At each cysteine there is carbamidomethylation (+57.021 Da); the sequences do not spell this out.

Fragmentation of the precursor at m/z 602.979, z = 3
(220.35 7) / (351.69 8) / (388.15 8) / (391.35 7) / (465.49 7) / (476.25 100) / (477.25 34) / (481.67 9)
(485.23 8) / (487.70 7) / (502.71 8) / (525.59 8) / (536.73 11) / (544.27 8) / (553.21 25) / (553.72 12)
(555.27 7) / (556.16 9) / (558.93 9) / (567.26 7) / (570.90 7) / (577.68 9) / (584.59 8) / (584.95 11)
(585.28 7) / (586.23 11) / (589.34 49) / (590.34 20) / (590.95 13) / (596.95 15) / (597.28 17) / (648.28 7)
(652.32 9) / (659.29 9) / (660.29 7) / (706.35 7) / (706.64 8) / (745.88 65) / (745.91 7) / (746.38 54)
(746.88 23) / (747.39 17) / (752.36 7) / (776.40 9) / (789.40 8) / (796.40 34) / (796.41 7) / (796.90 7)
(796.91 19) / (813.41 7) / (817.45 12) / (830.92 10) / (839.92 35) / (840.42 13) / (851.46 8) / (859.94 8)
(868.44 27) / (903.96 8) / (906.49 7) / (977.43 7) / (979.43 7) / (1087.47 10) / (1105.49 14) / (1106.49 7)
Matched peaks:
y4	476.25
y5	589.34
y6 2+	351.69
y7	817.45
y13 2+	745.88
y14 2+	796.40
y15 2+	839.92
y16 2+	868.44
b7	659.29
b11	1105.49
b11 2+	553.21
y15-H2O 2+	830.92
b6-H2O	485.23
b11-H2O	1087.47
b11-H2O 2+	544.27
p-H2O 3+	597.28
y4 M+1	477.25
y5 M+1	590.34
b11 M+1	1106.49
Candidate peptides:
1. AGSTGERPFSDIITSIR 99%
Mods: none
Matched intensity: 52%
Bonds covered: 9 of 16
Protein match: Cytochrome b559 subunit alpha (psbE, P05333)
Protein positions: 2-18
Stretches of unproven order: G5-R7, P8-S10, T14-R17

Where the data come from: Sampled organism(s): Euglena gracilis. Sample conditions: strain: NIES-48; material: cells; treatment: aerobic; medium: nitrogen-free modified Cramer-Myers medium pH 3.5; extract: K-epsilon-GG ubiquitin remnant peptide enrichment; method: timsTOF HT, 60 min gradient, DDA. The digestion used trypsin. MS2 resolution: low (0.5 m/z tolerance).